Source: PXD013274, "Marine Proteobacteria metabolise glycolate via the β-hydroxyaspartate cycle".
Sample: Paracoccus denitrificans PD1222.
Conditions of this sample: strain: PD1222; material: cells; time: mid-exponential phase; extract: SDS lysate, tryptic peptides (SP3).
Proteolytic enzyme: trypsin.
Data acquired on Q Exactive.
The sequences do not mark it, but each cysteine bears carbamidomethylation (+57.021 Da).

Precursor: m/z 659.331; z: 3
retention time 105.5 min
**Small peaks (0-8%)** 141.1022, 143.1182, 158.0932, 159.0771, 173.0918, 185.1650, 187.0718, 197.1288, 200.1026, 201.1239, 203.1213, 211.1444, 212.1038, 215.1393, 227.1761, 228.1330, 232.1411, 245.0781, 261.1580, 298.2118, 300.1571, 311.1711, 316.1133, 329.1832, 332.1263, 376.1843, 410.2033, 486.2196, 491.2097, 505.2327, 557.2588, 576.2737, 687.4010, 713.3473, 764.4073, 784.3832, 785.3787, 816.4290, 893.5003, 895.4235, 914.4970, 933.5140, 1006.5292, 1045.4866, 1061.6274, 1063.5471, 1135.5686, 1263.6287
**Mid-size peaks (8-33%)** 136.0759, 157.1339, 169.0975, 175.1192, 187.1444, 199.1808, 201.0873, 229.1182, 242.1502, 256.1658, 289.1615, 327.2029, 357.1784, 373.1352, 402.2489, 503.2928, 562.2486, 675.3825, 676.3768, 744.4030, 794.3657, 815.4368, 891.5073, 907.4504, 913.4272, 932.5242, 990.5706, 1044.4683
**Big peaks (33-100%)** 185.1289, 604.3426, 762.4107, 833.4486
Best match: GALDEAGVAEMVASATTLNR 0.99
Modifications: none
Formula: C81H138N24O31S
Calculated mass: 1974.9681 Da
Share of listed intensity explained: 71%
Precursor neutral mass: 1974.971 Da
Order not shown by the fragments: G1-L3, G7-V8
Peaks accounted for: 175.1192 is y1, 289.1615 is y2, 402.2489 is y3, 503.2928 is y4, 604.3426 is y5, 675.3825 is y6, 762.4107 is y7, 833.4486 is y8, 932.5242 is y9, 1063.5471 is y10, 1263.6287 is y12, 242.1502 is b3, 357.1784 is b4, 486.2196 is b5, 557.2588 is b6, 713.3473 is b8, 784.3832 is b9, 913.4272 is b10, 1044.4683 is b11, 158.0932 is y1-NH3, 744.4030 is y7-H2O, 815.4368 is y8-H2O, 816.4290 is y8-NH3, 914.4970 is y9-H2O, 895.4235 is b10-H2O, 329.1832 is a4, 157.1339 is int AL-CO, 159.0771 is int AS, 173.0918 is int AT, 185.1289 is int AL, 187.1444 is int TL-CO, 197.1288 is int TL-H2O, 201.0873 is int EA, 201.1239 is int LD-CO, 215.1393 is int TL, 228.1330 is int LN, 229.1182 is int LD, 245.0781 is int DE, 300.1571 is int ALD, 316.1133 is int DEA, 332.1263 is int AEM, 373.1352 is int DEAG